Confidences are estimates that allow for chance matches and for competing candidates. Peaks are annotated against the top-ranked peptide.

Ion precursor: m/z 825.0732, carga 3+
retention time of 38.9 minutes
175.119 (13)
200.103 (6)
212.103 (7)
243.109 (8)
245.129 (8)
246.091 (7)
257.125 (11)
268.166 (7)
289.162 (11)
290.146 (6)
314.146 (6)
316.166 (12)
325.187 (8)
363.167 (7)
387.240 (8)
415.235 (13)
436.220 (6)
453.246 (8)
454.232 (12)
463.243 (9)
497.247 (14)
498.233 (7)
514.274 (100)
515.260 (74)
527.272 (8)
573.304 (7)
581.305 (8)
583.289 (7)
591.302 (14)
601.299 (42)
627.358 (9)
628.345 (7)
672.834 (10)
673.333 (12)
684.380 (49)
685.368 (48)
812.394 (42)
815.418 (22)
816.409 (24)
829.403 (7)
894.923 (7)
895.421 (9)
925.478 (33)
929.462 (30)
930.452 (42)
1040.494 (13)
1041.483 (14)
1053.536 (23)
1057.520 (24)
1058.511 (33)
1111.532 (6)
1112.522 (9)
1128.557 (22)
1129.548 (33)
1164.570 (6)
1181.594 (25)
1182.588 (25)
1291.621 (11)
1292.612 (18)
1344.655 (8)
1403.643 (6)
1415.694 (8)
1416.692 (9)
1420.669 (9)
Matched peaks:
m/z 175.119: y(1)
m/z 200.103: AQ internal
m/z 212.103: PN internal
m/z 243.109: QN internal
m/z 245.129: b(2)
m/z 246.091: NM internal
m/z 257.125: QQ internal
m/z 268.166: PAV internal
m/z 290.146: y(2)
m/z 314.146: AQN internal
m/z 316.166: b(3)
m/z 325.187: PNI internal
m/z 363.167: QYA internal
m/z 387.240: a(4)
m/z 415.235: b(4)
m/z 453.246: PNIQ internal
m/z 454.232: EPNI internal
m/z 497.247: y(4)-H2O
m/z 498.233: y(4)-NH3
m/z 515.260: y(4)
m/z 573.304: a(6)
m/z 581.305: PNIQQ internal
m/z 583.289: b(6)-H2O
m/z 601.299: b(6)
m/z 628.345: y(5)
m/z 685.368: y(6)
m/z 812.394: b(8)
m/z 816.409: y(7)
m/z 925.478: b(9)
m/z 930.452: y(8)
m/z 1041.483: y(9)-NH3
m/z 1053.536: b(10)
m/z 1058.511: y(9)
m/z 1112.522: y(10)-NH3
m/z 1129.548: y(10)
m/z 1164.570: b(11)-NH3
m/z 1181.594: b(11)
m/z 1182.588: b(11) 13C
m/z 1292.612: y(11)
m/z 1344.655: b(12)
m/z 1403.643: y(12)-NH3
m/z 1415.694: b(13)
m/z 1416.692: b(13) 13C
m/z 1420.669: y(12)
Proposed peptide: FPAVGEPNIQQYAQNMGLPQN[+0.9840]R
Match probability: 55%
Other candidates: FPAVGEPNIQQYAQN[+0.9840]MGLPQNR (20%); FPAVGEPNIQQYAQNMGLPQ[+0.9840]NR (15%)
Protein: UDP-N-acetylglucosamine--peptide N-acetylglucosaminyltransferase 110 kDa subunit (OGT, O15294); Position in protein: 878-899; Taxon: Homo sapiens; Precursor neutral mass: 2472.198 Da

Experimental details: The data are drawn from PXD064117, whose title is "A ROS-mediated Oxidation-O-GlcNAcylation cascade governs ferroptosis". The sample derives from Homo sapiens. Experimental condition: material: gel band of OGT protein; extract: SDS-PAGE in-gel trypsin digest. Proteolysis: trypsin. Which instrument and fragmentation? Orbitrap Fusion Lumos and HCD.